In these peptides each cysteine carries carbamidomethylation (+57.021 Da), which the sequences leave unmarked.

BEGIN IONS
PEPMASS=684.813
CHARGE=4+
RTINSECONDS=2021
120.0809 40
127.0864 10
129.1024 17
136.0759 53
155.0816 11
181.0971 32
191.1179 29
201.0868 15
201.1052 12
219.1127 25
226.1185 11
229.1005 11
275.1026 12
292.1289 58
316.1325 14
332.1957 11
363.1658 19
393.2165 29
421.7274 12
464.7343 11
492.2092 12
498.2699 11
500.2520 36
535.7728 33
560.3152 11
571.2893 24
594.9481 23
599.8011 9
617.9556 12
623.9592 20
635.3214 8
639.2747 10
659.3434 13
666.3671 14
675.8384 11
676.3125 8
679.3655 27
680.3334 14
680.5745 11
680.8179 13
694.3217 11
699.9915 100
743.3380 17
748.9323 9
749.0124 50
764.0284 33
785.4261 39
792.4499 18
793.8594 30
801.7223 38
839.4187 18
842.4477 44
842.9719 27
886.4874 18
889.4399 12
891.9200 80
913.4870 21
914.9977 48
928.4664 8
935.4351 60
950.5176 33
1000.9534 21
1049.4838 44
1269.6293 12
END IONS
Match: YQAEFPMSPVTSAHAGTYRCYGSR (0.90)
Modified residues: only the fixed ones
Chemical formula: C119H174N34O37S2
Calculated mass: 2735.2221 Da
Matched intensity: 45%
Measured neutral mass: 2735.223 Da
Residues the ladder does not order: Y1-Q2, P9-V10, S12-R24
Fragment ions:
m/z 120.0809: imm. F
m/z 136.0759: imm. Y
m/z 201.0868: internal AE
m/z 201.1052: internal PM-CO
m/z 229.1005: internal PM
m/z 275.1026: b2-NH3
m/z 292.1289: b2
m/z 316.1325: internal PMS
m/z 363.1658: b3
m/z 492.2092: b4
m/z 594.9481: y16+++
m/z 623.9592: y17+++
m/z 639.2747: b5
m/z 699.9915: y19+++
m/z 743.3380: y13++
m/z 749.0124: y20+++
m/z 793.8594: y14++
m/z 891.9200: y16++
m/z 935.4351: y17++
m/z 1000.9534: y18++
m/z 1049.4838: y19++

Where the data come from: Ion dissociation was performed by HCD. Source: synthetic peptides.